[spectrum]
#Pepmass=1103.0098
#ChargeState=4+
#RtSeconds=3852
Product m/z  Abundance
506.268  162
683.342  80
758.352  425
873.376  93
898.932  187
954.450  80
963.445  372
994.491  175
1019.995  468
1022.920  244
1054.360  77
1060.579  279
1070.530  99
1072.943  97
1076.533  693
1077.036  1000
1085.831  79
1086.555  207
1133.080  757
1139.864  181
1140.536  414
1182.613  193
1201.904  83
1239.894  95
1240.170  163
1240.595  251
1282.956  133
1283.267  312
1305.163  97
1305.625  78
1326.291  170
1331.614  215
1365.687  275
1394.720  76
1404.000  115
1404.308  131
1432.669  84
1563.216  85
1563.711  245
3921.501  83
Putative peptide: LSSQFEN[+0.9840]SVYKGDDDDEDVIILEENSTPKPAVDHDIDMK
Match probability: 0.50
Competing matches: LSSQ[+0.9840]FENSVYKGDDDDEDVIILEENSTPKPAVDHDIDMK, 0.30; LSSQFENSVYKGDDDDEDVIILEENSTPKPAVDHDIDMK selected as M+1, 0.10
Measured neutral mass: 4408.010 Da
Peak annotations (best match): y4 = 506.268; y6 = 758.352; y7 = 873.376; y10 = 1140.536; y12 = 1365.687; y12++ = 683.342; y16++ = 898.932; y17++ = 963.445; y18++ = 1019.995; y19++ = 1076.533; y20++ = 1133.080; y21++ = 1182.613; y28++ = 1563.216; y33+++ = 1239.894; y38+++ = 1432.669; b19++ = 1072.943; y8-H2O = 954.450; y19++ isotope = 1077.036; y28++ isotope = 1563.711

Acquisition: The biological material was derived from Homo sapiens. The sample: strain: U2OS; treatment: hydroxyurea; time: 2 h; extract: His10-SUMO-2 conjugate purification (denaturing). Peptides were produced with trypsin as the protease. Fragmentation was done with HCD.